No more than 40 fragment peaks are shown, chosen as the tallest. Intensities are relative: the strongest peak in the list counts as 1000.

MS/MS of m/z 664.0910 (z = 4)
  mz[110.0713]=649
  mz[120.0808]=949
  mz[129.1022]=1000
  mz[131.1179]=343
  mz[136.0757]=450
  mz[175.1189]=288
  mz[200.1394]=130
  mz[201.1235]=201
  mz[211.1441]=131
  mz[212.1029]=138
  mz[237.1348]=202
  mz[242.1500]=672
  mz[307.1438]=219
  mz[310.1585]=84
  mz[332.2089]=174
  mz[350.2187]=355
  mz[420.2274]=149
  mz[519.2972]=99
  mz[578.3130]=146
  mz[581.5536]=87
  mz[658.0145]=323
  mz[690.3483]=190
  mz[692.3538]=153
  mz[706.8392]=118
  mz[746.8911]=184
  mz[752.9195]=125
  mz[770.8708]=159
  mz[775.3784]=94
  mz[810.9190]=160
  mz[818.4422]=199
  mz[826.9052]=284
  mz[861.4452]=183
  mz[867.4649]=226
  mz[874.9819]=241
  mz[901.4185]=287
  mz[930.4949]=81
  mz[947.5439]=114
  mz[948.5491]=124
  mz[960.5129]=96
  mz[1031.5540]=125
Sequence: HVIPMNPNTDDLFKAVGDGIVLC(cam)K
Reliability: 90%
Alternative assignments: none
Chemical formula: C117H189N31O35S2
Monoisotopic mass: 2652.3404 Da
Error: -2.1 ppm
Intensity explained: 45%
Precursor neutral mass: 2652.335 Da
Annotated peaks: y2 307.1438 | y3 420.2274 | y4 519.2972 | y8 861.4452 | y9 960.5129 | y10 1031.5540 | b2 237.1348 | b3 350.2187 | b5 578.3130 | b6 692.3538 | y1-H2O 129.1022 | b3-H2O 332.2089 | imm. H 110.0713 | imm. F 120.0808

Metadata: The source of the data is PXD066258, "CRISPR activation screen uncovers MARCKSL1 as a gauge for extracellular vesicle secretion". Species sampled: Homo sapiens. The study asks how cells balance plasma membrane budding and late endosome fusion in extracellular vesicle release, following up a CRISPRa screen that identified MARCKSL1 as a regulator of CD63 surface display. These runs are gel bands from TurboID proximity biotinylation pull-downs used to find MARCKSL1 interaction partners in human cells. Proteins were cut into peptides with trypsin. Frag. method: HCD.